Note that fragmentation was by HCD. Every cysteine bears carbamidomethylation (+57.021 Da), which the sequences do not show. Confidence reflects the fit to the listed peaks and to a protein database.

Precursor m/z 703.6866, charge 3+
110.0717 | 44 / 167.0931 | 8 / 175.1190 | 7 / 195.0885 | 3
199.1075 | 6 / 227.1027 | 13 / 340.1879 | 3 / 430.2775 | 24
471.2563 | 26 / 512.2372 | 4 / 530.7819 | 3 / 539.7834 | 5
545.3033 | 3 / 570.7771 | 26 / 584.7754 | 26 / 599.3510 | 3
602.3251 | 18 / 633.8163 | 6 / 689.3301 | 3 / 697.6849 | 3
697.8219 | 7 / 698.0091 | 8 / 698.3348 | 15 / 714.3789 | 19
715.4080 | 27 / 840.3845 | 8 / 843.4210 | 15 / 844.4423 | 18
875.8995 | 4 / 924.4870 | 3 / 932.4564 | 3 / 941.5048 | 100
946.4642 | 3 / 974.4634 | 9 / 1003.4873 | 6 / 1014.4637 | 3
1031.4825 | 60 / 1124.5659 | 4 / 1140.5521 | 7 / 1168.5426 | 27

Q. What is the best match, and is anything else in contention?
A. RVLTEDEMGHPEIGDAIAR
ID confidence: very strong
Lower-ranked matches: none

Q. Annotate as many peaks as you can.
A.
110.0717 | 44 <imm H> / 167.0931 | 8 <internal GH-CO> / 175.1190 | 7 <y_1> / 195.0885 | 3 <internal GH>
199.1075 | 6 <internal PE-CO> / 227.1027 | 13 <internal PE> / 340.1879 | 3 <internal PEI> / 430.2775 | 24 <y_4>
471.2563 | 26 <y_9++> / 512.2372 | 4 <internal PEIGD> / 530.7819 | 3 <y_10-H2O++> / 539.7834 | 5 <y_10++>
545.3033 | 3 <y_5> / 570.7771 | 26 <unassigned> / 584.7754 | 26 <b_10++> / 599.3510 | 3 <b_5>
602.3251 | 18 <y_6> / 633.8163 | 6 <y_12++> / 689.3301 | 3 <y_13-H2O++> / 697.6849 | 3 <parent-H2O+++>
697.8219 | 7 <b_12++> / 698.0091 | 8 <parent-NH3+++> / 698.3348 | 15 <y_13++> / 714.3789 | 19 <b_6>
715.4080 | 27 <y_7> / 840.3845 | 8 <b_15++> / 843.4210 | 15 <b_7> / 844.4423 | 18 <unassigned>
875.8995 | 4 <b_16++> / 924.4870 | 3 <y_9-NH3> / 932.4564 | 3 <b_17++> / 941.5048 | 100 <y_9>
946.4642 | 3 <a_8> / 974.4634 | 9 <b_8> / 1003.4873 | 6 <a_9> / 1014.4637 | 3 <b_9-NH3>
1031.4825 | 60 <b_9> / 1124.5659 | 4 <unassigned> / 1140.5521 | 7 <a_10> / 1168.5426 | 27 <b_10>

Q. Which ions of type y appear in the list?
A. y1, y4, y5, y6, y7, y9, y10, y12 and y13.

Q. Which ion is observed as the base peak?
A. The m/z 941.5048 peak is y_9, meaning the last 9 residues (PEIGDAIAR), charge 1+.

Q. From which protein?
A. Farnesyl pyrophosphate synthase (FDPS, P14324), residues 92 to 110.